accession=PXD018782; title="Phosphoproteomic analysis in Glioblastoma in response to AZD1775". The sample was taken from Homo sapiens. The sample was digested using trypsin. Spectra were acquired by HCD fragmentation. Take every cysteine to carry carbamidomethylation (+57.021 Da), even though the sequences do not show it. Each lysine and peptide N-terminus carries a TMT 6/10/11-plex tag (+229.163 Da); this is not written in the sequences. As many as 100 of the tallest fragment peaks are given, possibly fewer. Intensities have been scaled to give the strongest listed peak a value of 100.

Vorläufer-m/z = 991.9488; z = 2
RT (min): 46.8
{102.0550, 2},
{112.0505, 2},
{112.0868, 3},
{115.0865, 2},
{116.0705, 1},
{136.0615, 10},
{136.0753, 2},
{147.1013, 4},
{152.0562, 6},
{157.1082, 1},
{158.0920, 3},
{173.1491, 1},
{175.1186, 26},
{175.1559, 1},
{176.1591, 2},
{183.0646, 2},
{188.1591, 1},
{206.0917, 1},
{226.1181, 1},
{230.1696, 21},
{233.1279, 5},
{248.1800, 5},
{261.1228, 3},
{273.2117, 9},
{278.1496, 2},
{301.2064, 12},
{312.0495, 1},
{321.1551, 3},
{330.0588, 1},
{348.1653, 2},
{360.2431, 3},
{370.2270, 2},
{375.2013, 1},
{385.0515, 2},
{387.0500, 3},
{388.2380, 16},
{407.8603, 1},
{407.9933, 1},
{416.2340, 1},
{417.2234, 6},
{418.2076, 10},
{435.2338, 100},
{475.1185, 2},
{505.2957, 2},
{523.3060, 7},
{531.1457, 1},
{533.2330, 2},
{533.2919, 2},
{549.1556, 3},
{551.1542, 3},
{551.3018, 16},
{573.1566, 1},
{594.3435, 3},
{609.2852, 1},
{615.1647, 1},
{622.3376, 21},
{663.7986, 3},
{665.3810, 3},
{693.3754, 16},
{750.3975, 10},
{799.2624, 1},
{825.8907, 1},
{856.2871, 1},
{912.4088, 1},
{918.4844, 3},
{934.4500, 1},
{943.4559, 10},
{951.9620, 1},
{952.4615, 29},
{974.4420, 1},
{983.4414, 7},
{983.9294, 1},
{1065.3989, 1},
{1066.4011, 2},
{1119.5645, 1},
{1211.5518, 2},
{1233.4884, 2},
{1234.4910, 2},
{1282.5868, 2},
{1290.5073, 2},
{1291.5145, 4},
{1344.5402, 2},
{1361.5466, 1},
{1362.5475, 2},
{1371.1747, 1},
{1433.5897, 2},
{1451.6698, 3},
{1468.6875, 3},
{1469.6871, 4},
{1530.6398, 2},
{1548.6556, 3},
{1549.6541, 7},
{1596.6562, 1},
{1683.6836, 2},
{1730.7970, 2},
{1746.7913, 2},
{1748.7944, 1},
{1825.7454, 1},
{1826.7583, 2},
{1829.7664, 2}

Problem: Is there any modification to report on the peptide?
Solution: Yes, as follows: phosphorylation on Y11.

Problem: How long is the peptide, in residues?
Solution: 16 amino acid residues.

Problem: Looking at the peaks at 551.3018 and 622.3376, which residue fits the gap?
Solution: Measured gap 71.0358 versus residue mass 71.0371: a match to alanine (A).

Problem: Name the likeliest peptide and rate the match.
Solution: ASYAAGPASNY[Phospho]ADPYR, 99%

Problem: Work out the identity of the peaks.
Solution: 435.2338 [y(3)]; 175.1186 [y(1)]; 622.3376 [b(4)]; 230.1696 [intact tag]; 693.3754 [b(5)]; 551.3018 [b(3)]; 388.2380 [b(2)]; 301.2064 [b(1)]; 750.3975 [b(6)]; 418.2076 [y(3)-17]; 273.2117 [a(1)]; 523.3060 [a(3)]; 417.2234 [y(3)-18]; 233.1279 [int PY-28]; 360.2431 [a(2)]; 112.0868 [Imm-R-17]; 594.3435 [a(4)]; 1548.6556 [b(13)]; 918.4844 [b(8)]; 261.1228 [int PY]; 665.3810 [a(5)]; 158.0920 [y(1)-17]; 321.1551 [y(2)-17]; 533.2919 [b(3)-18]; 1234.4910 [y(10) isotope]; 1530.6398 [b(13)-18]; 1233.4884 [y(10)]; 136.0753 [Imm-Y]; 370.2270 [b(2)-18]; 1290.5073 [y(11)]; 533.2330 [y(4)-17]; 1119.5645 [b(10)]; 157.1082 [y(1)-18]; 226.1181 [int AGP]; 1361.5466 [y(12)]; 1065.3989 [y(8)]

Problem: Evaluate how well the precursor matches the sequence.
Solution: The error is +2.8 ppm, given a calculated m/z of 991.9460.

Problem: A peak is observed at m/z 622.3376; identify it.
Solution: m/z 622.3376 = b(4); the first 4 residues (ASYA), charge 1+.

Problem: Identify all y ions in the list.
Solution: y1, y3, y8, y10, y11 and y12.